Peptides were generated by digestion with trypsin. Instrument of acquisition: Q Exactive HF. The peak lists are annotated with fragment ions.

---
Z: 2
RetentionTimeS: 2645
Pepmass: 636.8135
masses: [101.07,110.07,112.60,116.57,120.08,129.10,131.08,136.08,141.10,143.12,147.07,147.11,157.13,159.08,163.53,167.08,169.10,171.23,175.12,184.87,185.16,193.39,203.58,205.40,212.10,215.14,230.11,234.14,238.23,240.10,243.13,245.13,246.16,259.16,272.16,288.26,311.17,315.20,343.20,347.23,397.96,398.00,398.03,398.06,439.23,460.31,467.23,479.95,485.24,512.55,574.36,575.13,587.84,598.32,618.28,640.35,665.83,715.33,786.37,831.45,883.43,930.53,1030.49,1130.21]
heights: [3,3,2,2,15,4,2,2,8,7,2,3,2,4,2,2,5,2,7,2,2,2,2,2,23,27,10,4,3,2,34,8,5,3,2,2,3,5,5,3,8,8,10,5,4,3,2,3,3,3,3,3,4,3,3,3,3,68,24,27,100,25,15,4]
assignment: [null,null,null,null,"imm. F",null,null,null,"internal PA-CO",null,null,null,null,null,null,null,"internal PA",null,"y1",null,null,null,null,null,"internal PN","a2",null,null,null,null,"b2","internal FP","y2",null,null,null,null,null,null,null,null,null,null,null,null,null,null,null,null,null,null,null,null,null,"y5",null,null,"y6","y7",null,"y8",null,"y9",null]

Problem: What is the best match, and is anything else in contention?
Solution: IEFPAPNEEAR
Confidence: 0.99
Probable co-eluting peptide: ASALVEQNLISK, charge 2, m/z 636.86; its peaks: 147.11 y1 | 159.08 b2 | 230.11 b3 | 234.14 y2 | 343.20 b4 | 347.23 y3 | 460.31 y4 | 574.36 y5 | 831.45 y7 | 930.53 y8